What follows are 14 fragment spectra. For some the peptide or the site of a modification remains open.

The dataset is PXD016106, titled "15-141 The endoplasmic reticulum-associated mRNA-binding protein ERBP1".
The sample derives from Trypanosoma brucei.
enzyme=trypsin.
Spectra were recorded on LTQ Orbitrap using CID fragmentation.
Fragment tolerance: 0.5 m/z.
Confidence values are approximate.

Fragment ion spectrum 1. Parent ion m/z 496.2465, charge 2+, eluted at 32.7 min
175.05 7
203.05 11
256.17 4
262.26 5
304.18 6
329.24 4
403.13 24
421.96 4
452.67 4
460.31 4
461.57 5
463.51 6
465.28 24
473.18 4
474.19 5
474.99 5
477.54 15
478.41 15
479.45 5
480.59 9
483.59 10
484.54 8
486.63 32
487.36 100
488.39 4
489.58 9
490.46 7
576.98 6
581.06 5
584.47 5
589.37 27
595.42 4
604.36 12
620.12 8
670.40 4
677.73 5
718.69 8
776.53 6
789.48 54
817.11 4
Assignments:
* 304.18 = y2 +ER
* 789.48 = y6
* 203.05 = b2 +TT
* 256.17 = b3-H2O
* 670.40 = b6-H2O
* 403.13 = b4 or y3
* 589.37 = y4 or b5
* 487.36 = prec-H2O 2+
Assignment: TTAEWVER (99%)

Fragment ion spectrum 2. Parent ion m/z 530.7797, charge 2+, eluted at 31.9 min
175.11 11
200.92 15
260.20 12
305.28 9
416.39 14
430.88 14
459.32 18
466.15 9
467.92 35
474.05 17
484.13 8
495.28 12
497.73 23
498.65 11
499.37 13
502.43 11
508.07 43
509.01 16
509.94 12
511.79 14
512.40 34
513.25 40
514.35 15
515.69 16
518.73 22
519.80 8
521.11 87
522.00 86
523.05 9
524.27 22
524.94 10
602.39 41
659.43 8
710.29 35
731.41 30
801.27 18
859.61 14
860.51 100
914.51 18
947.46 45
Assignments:
* 260.20 = y2 +IK
* 416.39 = y4 +GV
* 602.39 = y6 +GE
* 731.41 = y7 +E
* 860.51 = y8 +E
* 430.88 = y8 2+
* 947.46 = y9 +S
* 459.32 = b4
* 801.27 = b8
* 914.51 = b9 +I
Assignment: ISEEGEGVIK (99%)

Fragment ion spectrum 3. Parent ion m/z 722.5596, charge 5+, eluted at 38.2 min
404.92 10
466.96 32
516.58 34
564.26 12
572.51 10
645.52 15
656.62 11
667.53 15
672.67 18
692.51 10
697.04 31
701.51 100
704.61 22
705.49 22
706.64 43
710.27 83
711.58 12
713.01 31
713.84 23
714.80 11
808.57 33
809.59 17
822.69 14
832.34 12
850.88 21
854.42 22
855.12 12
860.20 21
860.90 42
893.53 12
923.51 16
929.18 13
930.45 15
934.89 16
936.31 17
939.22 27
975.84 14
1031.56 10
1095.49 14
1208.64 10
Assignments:
* 564.26 = y4
* 711.58 = y5 +M(ox)
* 808.57 = y6 +P
* 404.92 = y6 2+
* 923.51 = y7 +D
* 939.22 = y15 2+
* 893.53 = y22 3+
* 667.53 = b6
* 466.96 = b8 2+ +HQ
* 1031.56 = b9 +V
* 516.58 = b9 2+
* 656.62 = b17 3+
* 850.88 = b22 3+
* 934.89 = b24 3+ +HD
* 809.59 = y6 iso1
Assignment: QRPVSVHQVPHTQHTPHPGWLEHDPM(ox)EIFR (90%)

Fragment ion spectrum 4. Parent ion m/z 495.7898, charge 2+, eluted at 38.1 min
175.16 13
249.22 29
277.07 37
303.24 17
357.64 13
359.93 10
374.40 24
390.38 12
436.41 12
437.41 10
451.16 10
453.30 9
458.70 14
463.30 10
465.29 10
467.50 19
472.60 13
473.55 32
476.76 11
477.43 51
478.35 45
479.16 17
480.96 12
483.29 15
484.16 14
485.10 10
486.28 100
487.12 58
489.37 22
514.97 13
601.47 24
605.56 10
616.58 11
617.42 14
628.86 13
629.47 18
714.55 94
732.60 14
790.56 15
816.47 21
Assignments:
* 175.16 = y1 +R
* 303.24 = y2 +K
* 390.38 = y3 +S
* 790.56 = y7
* 601.47 = b6
* 816.47 = b8 +SK
* 629.47 = y5-NH3
Assignment: SLSGKQSKR (95%)

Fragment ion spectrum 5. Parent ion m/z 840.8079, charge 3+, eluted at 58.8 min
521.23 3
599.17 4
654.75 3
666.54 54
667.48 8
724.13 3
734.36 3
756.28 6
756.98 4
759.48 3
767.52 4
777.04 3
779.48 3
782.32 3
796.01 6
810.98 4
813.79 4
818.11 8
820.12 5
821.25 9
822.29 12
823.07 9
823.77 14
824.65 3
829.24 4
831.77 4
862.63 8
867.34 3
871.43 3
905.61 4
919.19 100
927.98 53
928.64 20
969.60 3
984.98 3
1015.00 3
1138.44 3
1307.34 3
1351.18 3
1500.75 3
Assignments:
* 666.54 = y6
* 779.48 = y7 +L
* 823.77 = b8
* 821.25 = b15 2+
* 927.98 = b17 2+ +TL
* 1138.44 = b21 2+
* 919.19 = b17-H2O 2+
* 667.48 = y6 iso1
* 824.65 = b8 iso1
Assignment: ILNTPVQGM(ox)ELSVIETLPPIIAR (60%); else none of these (40%)

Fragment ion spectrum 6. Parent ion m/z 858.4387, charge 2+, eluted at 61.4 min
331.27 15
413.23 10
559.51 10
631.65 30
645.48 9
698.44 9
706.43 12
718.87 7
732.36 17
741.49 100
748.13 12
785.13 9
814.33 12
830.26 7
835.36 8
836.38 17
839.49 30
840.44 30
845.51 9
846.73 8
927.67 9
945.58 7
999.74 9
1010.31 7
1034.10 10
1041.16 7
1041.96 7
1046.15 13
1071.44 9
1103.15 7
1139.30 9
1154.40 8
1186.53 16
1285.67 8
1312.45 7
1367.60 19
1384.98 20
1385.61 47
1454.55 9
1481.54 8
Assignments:
* 331.27 = y3 +SPK
* 559.51 = y5 +VE
* 706.43 = y6 +F
* 1071.44 = y9 +AFF
* 1186.53 = y10 +D
* 1285.67 = y11 +V
* 1384.98 = y12 +V
* 741.49 = y13 2+ +P
* 645.48 = b6
* 1010.31 = b9 +AFF
* 1385.61 = b12 +FVE
* 836.38 = y7-NH3
* 413.23 = b4-H2O
* 698.44 = b7-H2O
* 845.51 = b8-H2O
* 1367.60 = b12-H2O or y12-NH3
Assignment: SFPVVDAFFFVESPK (99%)

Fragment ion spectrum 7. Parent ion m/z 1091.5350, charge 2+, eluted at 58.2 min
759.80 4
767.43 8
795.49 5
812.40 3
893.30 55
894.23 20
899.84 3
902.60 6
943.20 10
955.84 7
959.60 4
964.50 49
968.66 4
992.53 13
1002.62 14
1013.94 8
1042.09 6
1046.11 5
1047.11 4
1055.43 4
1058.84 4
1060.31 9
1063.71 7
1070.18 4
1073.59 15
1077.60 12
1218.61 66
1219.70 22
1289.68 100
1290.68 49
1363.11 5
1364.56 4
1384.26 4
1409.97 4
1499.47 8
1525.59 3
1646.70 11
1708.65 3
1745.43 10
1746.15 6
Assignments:
* 893.30 = y7
* 964.50 = y8 +A
* 1077.60 = y9 +I
* 1042.09 = y17 2+
* 992.53 = b8
* 1218.61 = b10 +II
* 1289.68 = b11 +A
* 1646.70 = b14 +PLF
* 1746.15 = b15 +V
* 1002.62 = b17 2+ +EE
* 894.23 = y7 iso1
* 1219.70 = b10 iso1
* 1290.68 = b11 iso1
Assignment: VIDERYTDIIAPLFVEEC(cam) (90%)

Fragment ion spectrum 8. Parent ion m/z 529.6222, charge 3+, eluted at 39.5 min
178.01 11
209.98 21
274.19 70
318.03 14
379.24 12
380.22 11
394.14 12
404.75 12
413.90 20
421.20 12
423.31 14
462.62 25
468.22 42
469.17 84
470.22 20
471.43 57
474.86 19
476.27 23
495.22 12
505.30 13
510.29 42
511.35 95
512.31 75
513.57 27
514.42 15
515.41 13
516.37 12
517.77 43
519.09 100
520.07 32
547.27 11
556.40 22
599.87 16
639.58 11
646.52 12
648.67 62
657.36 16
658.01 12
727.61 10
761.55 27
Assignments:
* 274.19 = y2 +VR
* 476.27 = y4 +SD
* 646.52 = y6 +LG
* 761.55 = y7 +D
* 727.61 = b6
* 413.90 = b7 2+ +V
* 471.43 = b8 2+ +D
* 556.40 = b10 2+ +LG
* 599.87 = b11 2+ +S
* 657.36 = b12 2+ +D
* 519.09 = b9-H2O 2+
Assignment: QVREITVDLGSDVR (99%)

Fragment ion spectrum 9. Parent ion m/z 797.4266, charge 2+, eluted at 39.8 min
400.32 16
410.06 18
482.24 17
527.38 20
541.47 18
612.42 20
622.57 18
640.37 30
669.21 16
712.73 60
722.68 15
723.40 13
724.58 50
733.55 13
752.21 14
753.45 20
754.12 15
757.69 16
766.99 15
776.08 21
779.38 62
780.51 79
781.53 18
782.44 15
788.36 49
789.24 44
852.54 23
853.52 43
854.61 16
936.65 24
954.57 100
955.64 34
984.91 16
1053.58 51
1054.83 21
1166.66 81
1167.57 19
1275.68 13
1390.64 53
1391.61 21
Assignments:
* 482.24 = y4
* 724.58 = y7 +GGK
* 853.52 = y8 +E
* 954.57 = y9 +T
* 1053.58 = y10 +V
* 527.38 = y10 2+
* 1166.66 = y11 +L
* 669.21 = y13 2+ +GI
* 712.73 = y14 2+ +S
* 541.47 = b6
* 1275.68 = b13
* 1390.64 = b14 +D
* 622.57 = b7-H2O
* 723.40 = b8-H2O
* 852.54 = b9-H2O
* 400.32 = a5
* 612.42 = a7
* 640.37 = b7 or y12 2+
* 788.36 = prec-H2O 2+
* 854.61 = y8 iso1
* 955.64 = y9 iso1
* 1167.57 = y11 iso1
* 1391.61 = b14 iso1
Assignment: GISGILVTEGGKYDGK (99%)

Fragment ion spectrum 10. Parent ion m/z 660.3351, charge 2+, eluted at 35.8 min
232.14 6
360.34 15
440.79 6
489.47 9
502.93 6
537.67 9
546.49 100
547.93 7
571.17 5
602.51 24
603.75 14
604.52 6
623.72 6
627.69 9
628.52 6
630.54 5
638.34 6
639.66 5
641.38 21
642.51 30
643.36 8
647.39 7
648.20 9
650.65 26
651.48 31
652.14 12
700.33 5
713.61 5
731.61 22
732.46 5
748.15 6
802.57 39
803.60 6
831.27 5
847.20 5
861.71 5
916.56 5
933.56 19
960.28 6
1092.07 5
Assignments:
* 232.14 = y2 +GR
* 360.34 = y3 +K
* 489.47 = y4 +E
* 602.51 = y5 +L
* 731.61 = y6 +E
* 802.57 = y7 +A
* 933.56 = y8 +M
* 502.93 = y9 2+ +A
* 546.49 = y10 2+ +S
* 713.61 = y6-H2O
* 916.56 = y8-NH3
* 537.67 = y10-H2O 2+
* 700.33 = b7-H2O
* 651.48 = prec-H2O 2+
* 732.46 = y6 iso1
Assignment: IDSAMAELEKGR (99%)

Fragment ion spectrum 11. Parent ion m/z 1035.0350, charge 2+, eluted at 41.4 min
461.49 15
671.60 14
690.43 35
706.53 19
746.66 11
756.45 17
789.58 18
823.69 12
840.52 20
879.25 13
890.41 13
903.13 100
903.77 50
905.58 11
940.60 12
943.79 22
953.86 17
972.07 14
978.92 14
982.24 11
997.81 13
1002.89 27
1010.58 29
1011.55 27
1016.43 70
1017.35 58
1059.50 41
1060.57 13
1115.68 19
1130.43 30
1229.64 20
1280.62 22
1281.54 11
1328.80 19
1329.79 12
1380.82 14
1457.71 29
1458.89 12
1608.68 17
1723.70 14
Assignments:
* 461.49 = y4
* 690.43 = y6 +TQ
* 789.58 = y7 +V
* 1059.50 = y10 +GNV
* 1130.43 = y11 +A
* 1229.64 = y12 +V
* 1328.80 = y13 +V
* 1457.71 = y14 +E
* 903.13 = y17 2+ +PHL
* 840.52 = b7
* 1010.58 = b9 +VA
* 1280.62 = b12 +GNV
* 1608.68 = b15 +VTQ
* 1723.70 = b16 +D
* 1060.57 = y10 iso1
* 1281.54 = b12 iso1
* 1329.79 = y13 iso1
* 1458.89 = y14 iso1
Assignment: TYPHLEVVAGNVVTQDQAK (99%)

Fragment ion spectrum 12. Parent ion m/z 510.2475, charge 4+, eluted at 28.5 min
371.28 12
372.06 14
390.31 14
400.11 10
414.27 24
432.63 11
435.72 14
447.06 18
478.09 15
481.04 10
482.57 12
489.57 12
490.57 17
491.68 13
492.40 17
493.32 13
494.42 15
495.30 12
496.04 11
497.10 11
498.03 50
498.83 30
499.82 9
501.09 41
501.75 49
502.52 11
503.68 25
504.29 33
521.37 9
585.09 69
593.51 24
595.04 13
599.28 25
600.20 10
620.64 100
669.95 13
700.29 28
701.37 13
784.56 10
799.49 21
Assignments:
* 585.09 = y10 2+
* 620.64 = y11 2+ +A
* 669.95 = y12 2+ +V
* 784.56 = y15 2+ +TGA
* 700.29 = b7
* 799.49 = b8 +V
* 435.72 = b9 2+ +A
* 701.37 = b7 iso1
Assignment: NQVETGAVAQGEAEGEHRR (90%)

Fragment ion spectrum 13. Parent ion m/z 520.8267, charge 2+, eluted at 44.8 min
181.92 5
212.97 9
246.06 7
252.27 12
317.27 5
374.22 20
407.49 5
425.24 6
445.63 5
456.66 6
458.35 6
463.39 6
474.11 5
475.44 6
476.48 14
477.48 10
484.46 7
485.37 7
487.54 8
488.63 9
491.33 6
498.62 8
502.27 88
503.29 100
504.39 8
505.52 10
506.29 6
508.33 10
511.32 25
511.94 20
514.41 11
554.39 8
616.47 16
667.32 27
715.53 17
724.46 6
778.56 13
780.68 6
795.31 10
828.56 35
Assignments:
* 246.06 = y2 +AR
* 317.27 = y3 +A
* 374.22 = y4 +G
* 616.47 = y6 +EL
* 715.53 = y7 +V
* 828.56 = y8 +L
* 212.97 = b2 +VI
* 425.24 = b4 +LV
* 554.39 = b5 +E
* 667.32 = b6 +L
* 724.46 = b7 +G
* 795.31 = b8 +A
* 407.49 = b4-H2O
* 511.94 = prec-H2O 2+
Assignment: VILVELGAAR (99%)

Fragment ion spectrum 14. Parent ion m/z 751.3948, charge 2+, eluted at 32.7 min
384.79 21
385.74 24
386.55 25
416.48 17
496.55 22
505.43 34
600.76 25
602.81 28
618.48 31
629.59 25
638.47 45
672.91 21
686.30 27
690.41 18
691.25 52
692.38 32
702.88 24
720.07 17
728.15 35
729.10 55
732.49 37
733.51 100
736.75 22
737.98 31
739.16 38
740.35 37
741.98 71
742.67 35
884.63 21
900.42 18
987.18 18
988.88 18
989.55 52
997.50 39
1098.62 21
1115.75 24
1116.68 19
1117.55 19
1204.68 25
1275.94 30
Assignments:
* 505.43 = y4
* 618.48 = y5 +L
* 989.55 = y8 +NEQ
* 1117.55 = y9 +Q
* 1204.68 = y10 +S
* 602.81 = y10 2+
* 1275.94 = y11 +A
* 638.47 = y11 2+
* 884.63 = b8
* 997.50 = b9 +L
* 1098.62 = b10 +T
* 629.59 = y11-H2O 2+
* 496.55 = b5-NH3
* 741.98 = prec-H2O 2+
Assignment: ILASQNEQLTEQK (99%)